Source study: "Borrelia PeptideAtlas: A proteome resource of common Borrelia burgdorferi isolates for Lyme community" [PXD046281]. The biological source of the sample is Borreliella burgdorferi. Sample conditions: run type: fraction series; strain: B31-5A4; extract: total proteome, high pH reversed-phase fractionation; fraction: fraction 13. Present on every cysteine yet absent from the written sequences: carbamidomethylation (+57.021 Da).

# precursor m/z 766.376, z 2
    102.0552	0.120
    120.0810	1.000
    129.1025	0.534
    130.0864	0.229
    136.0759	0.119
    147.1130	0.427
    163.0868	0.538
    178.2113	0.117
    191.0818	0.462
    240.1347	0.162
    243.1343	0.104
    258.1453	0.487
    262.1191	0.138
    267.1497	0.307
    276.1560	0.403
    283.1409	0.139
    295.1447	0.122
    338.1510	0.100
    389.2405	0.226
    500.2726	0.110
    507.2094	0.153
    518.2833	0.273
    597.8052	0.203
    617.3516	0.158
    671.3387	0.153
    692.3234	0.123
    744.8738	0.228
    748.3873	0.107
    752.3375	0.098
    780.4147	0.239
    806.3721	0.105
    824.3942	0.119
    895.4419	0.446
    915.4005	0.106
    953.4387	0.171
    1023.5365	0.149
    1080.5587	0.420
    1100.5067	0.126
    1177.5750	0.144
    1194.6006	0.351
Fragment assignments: 102.0552 -> imm E, 120.0810 -> imm F, 129.1025 -> y1-18, 130.0864 -> y1-17, 136.0759 -> imm Y, 147.1130 -> y1, 243.1343 -> int(EI), 258.1453 -> y2-18, 262.1191 -> int(FN), 276.1560 -> y2, 389.2405 -> y3, 500.2726 -> y4-18, 507.2094 -> int(DYVE), 518.2833 -> y4, 597.8052 -> y10^2, 617.3516 -> y5, 671.3387 -> y11^2, 780.4147 -> y6, 895.4419 -> y7, 1023.5365 -> y8, 1080.5587 -> y9, 1177.5750 -> y10-17, 1194.6006 -> y10
Interpretation: [Acetyl]-FFNGKDYVEIEK at M+1, probability 90%
Chemical formula: C72H103N15O22
Intensity explained: 68%
Precursor neutral mass: 1530.737 Da (M+1 peak)
Order taken from the database: none